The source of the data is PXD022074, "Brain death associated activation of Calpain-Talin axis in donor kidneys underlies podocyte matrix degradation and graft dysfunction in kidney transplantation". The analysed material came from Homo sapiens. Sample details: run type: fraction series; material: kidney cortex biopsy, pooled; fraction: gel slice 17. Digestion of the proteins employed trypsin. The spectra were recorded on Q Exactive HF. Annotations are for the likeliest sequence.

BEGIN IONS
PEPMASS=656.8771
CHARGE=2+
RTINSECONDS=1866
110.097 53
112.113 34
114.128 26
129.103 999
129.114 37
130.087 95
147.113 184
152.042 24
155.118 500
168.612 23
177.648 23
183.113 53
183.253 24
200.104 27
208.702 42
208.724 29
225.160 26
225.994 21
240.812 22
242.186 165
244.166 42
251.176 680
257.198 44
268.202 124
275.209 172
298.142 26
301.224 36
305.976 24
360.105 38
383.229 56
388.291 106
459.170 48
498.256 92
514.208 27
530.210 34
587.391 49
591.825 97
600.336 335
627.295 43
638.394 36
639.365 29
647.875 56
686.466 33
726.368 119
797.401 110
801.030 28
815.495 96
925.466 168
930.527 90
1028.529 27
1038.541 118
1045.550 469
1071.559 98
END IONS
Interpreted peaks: a(1) = 112.11 | y(1)-H2O = 129.10 | y(1)-NH3 = 130.09 | y(1) = 147.11 | internal AQ = 200.10 | internal LK = 242.19 | b(2)-NH3 = 251.18 | y(2)-H2O = 257.20 | b(2) = 268.20 | y(2) = 275.21 | internal DDE = 360.11 | b(3) = 383.23 | y(3) = 388.29 | internal DDEV = 459.17 | b(4) = 498.26 | y(5) = 587.39 | b(5) = 627.30 | parent-H2O++ = 647.88 | y(6) = 686.47 | b(6) = 726.37 | b(7) = 797.40 | y(7) = 815.50 | b(8) = 925.47 | y(8) = 930.53 | y(9)-NH3 = 1028.53 | b(9) = 1038.54 | y(9) = 1045.55
Leading candidate: (+26.02)-LKDDEVAQLKK
Match confidence: 55%
Observed mass: 1311.740 Da